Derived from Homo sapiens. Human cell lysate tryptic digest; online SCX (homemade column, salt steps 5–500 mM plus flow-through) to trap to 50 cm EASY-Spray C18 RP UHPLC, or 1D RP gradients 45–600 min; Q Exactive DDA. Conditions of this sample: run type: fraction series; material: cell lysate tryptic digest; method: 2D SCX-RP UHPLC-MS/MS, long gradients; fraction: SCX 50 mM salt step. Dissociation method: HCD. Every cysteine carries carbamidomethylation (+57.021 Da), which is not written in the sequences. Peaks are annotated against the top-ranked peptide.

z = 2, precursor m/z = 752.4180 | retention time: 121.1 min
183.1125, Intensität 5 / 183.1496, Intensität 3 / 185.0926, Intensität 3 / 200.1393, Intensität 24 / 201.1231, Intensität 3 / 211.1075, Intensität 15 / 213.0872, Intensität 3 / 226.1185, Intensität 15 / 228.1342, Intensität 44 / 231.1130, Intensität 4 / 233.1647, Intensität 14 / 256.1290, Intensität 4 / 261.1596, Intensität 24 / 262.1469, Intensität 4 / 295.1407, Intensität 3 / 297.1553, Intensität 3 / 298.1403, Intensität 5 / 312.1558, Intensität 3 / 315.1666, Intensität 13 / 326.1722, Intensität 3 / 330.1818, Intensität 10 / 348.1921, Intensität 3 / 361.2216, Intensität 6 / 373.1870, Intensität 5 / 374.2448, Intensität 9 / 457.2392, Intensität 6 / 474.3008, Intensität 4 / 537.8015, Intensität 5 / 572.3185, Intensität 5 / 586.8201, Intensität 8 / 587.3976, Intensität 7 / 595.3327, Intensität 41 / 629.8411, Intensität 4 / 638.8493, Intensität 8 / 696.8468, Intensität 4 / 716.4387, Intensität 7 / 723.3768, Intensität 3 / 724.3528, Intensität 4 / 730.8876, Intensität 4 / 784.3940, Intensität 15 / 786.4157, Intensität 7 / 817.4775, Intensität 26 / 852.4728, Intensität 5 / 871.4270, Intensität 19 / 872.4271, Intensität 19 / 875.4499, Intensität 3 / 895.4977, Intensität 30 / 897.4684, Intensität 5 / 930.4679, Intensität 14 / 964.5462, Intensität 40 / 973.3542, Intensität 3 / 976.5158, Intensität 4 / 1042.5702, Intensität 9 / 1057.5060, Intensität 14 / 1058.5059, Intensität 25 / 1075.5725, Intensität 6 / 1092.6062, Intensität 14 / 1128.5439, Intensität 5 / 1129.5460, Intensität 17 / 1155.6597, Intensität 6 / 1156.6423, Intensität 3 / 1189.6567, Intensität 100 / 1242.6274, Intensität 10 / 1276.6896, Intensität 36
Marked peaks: 183.1125: int LS-H2O, 185.0926: int SP, 200.1393: a2, 201.1231: int LS, 211.1075: b2-NH3, 226.1185: int PQ, 228.1342: b2, 297.1553: b3-H2O, 298.1403: b3-NH3, 315.1666: b3, 361.2216: y3, 373.1870: int PQF, 474.3008: y4, 537.8015: y9-H2O++, 586.8201: y10-NH3++, 595.3327: y10++, 629.8411: y11-H2O++, 638.8493: y11++, 817.4775: y7, 964.5462: y8, 1075.5725: y9-NH3, 1092.6062: y9, 1189.6567: y10, 1276.6896: y11
Proposed sequence: NLSPQFTQ(+0.98)LLVSR
How sure: 99%
Other contenders: n/a
Mods: deamidation on Q8 | Precursor error: +8.1 ppm | Explained intensity: 56% | Protein match: Peflin (PEF1, Q9UBV8) | Protein positions: 216-228 | Observed mass: 1502.821 Da